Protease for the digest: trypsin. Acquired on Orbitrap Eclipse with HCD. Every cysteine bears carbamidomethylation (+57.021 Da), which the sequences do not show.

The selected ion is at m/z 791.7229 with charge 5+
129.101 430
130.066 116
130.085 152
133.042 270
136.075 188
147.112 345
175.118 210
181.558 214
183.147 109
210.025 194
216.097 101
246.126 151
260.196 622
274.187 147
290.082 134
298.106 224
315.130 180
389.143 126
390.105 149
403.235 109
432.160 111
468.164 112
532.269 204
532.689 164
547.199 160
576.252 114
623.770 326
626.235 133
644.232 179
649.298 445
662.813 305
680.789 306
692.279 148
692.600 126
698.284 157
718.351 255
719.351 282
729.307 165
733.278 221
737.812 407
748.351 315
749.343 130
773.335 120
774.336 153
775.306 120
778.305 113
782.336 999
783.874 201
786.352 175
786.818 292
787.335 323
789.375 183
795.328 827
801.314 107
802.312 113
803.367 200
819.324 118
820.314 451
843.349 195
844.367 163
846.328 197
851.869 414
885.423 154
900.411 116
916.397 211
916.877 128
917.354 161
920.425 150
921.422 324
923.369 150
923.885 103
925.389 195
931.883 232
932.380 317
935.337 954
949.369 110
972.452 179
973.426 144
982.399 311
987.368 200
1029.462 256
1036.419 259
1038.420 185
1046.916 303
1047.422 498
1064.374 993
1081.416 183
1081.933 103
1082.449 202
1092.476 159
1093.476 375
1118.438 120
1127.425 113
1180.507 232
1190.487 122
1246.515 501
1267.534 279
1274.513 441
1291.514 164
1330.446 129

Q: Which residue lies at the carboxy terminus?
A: Lysine (K).

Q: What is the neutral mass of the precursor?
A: 3953.578 Da, obtained as 5 × (m/z − 1.00728).

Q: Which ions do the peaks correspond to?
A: y1 +K 147.112, y2 +L 260.196, y5 +CND 649.298, y6 +V 748.351, y7 +H 885.423, y8 +S 972.452, y11 +GGC 1246.515, y11 2+ 623.770, y12 2+ +N 680.789, y13 2+ +N 737.812, y14 2+ +D 795.328, y15 2+ +L 851.869, y16 2+ +C 931.883, b3 +DCR 432.160, b4 +D 547.199, b5 +W 733.278, b6 +S 820.314, b7 +D 935.337, b7 2+ 468.164, b8 +E 1064.374, b8 2+ 532.689, b10 +PI 1274.513, b13 2+ +KEC 846.328, b15 2+ +GT 925.389, b16 2+ +N 982.399, b17 2+ +E 1046.916, b17 3+ 698.284, y1-H2O 129.101, y1-NH3 130.085, y13-NH3 2+ 729.307, y14-NH3 2+ 786.818, y15-NH3 2+ 843.349, y16-NH3 2+ 923.369, b15-NH3 2+ 916.877, b17-NH3 2+ 1038.420, b18-NH3 2+ 1118.438, internal-TN 216.097, internal-EC 290.082, internal-DWS 389.143, internal-CND 390.105, immonium C(cam) 133.042, y16 2+ isotope 932.380, b17 2+ isotope 1047.422

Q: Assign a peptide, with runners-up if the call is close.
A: {"DCRDWSDEPIKECGTNECLDNNGGCSHVCNDLK": 0.99}